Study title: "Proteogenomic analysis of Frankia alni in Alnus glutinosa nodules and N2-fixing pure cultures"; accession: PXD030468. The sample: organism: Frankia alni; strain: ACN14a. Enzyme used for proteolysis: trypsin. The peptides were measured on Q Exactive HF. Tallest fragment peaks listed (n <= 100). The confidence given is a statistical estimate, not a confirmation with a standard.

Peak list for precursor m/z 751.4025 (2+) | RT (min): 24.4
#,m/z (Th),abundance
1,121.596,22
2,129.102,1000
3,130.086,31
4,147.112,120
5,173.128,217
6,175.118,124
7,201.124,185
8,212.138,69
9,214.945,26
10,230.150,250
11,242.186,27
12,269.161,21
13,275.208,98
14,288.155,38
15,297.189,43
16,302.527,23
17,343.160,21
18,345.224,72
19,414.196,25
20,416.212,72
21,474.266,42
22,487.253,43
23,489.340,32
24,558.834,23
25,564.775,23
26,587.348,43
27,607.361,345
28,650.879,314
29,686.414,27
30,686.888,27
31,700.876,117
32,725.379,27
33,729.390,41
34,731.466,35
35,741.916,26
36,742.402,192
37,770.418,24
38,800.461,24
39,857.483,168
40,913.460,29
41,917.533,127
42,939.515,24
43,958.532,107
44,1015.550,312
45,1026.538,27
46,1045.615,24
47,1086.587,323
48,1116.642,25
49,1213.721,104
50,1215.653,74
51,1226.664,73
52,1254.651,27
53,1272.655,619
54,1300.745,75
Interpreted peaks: 175.118 is y1 +R | 345.224 is y3 +AV | 587.348 is y5 +VE[+14.0157] | 686.414 is y6 +V | 800.461 is y7 +N | 857.483 is y8 +G | 958.532 is y9 +T | 1015.550 is y10 +G | 1086.587 is y11 +A | 1272.655 is y13 +GE | 700.876 is y14(2+) +K | 230.150 is b2 +TK | 416.212 is b4 +GE | 487.253 is b5 +A | 1254.651 is y13-18 | 212.138 is b2-18 | 269.161 is b3-18 | 343.160 is b8-17(2+) | 742.402 is p-18(2+)
Proposed peptide: TKGEAGTGNVVE[+14.0157]AVR [about even]
Measured neutral mass: 1500.790 Da